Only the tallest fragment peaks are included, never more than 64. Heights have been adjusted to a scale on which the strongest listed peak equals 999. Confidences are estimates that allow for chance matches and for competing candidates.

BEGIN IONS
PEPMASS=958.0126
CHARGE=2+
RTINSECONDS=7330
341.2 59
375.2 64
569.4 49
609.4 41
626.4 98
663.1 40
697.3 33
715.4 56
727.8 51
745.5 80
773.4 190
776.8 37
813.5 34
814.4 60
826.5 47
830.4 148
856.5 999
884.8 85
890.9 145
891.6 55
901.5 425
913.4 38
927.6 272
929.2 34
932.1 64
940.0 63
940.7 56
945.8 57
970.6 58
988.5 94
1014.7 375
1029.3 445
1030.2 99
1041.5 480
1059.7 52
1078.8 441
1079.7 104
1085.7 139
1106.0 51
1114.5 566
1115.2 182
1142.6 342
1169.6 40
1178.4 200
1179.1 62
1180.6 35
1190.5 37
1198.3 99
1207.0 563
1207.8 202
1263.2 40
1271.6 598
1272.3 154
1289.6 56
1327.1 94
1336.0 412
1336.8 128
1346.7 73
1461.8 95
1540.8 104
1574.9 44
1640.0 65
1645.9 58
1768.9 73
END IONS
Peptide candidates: {"[Carbamidomethyl]-VIAIDGFGASAPGDLVVEK": 0.75}
Neutral mass: 1914.011 Da
Peak identities: y8 856.5, b11-H2O 1041.5, b9 901.5, y10 1014.7, y12 1142.6, y9 927.6, b7 773.4, b8 830.4, y11 1085.7, b16 1540.8, b6 626.4, y15 1461.8, b10 988.5, a7 745.5, y14 1346.7, b18 1768.9, b17 1640.0, y3 375.2, b3 341.2, b10-H2O 970.6, y17 1645.9, y13 1289.6, b11 1059.7, y16 1574.9

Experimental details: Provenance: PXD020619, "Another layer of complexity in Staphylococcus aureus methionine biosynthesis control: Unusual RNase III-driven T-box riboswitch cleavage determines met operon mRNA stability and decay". The analysed material came from Staphylococcus aureus subsp. aureus str. Newman. Conditions of this sample: strain: Newman; material: cells; medium: chemically defined medium without methionine; treatment: methionine addition after methionine deprivation; dose: 10 mM methionine; time: 240 min after methionine addition; method: Orbitrap Elite, label-free. Proteins were cut into peptides with trypsin. Tandem mass spectra were obtained by CID. Fragments were measured at unit resolution, so match them within 0.5 m/z.